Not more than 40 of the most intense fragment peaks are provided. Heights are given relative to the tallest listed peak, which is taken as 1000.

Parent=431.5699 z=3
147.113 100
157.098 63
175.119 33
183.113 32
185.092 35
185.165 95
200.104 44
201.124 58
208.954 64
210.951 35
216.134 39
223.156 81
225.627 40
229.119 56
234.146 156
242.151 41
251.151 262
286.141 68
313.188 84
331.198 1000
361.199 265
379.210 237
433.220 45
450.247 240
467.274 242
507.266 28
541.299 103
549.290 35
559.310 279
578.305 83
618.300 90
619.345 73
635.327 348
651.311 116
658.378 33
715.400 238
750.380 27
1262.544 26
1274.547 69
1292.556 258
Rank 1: HLQAQGVEVPSK [99%]
Calculated mass: 1291.6884 Da
Precursor error: -0.4 ppm
Source protein: Eukaryotic translation initiation factor 5B (Eif5b, Q05D44)
Species: Mus musculus
Order not shown by the fragments: H1-L2, E8-V9
Peak assignments: 147.113 [y1]; 157.098 [y3-18^2]; 185.092 [int PS]; 200.104 [int QA]; 201.124 [int VE-28]; 216.134 [y2-18]; 223.156 [a2]; 225.627 [b4^2]; 229.119 [int VE]; 234.146 [y2]; 242.151 [int LQ]; 251.151 [b2]; 286.141 [int GVE]; 313.188 [y3-18]; 331.198 [y3]; 361.199 [b3-18]; 379.210 [b3]; 433.220 [b4-17]; 450.247 [b4]; 541.299 [y5-18]; 559.310 [y5]; 578.305 [b5]; 618.300 [b6-17]; 635.327 [b6]; 658.378 [y6]; 715.400 [y7]

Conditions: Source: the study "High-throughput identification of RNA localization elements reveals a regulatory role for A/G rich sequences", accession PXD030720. This one is from Mus musculus. The proteins underwent trypsin digestion. Recorded on Q Exactive HF. Fragments with a clear isotope pattern were recalculated as singly charged ions.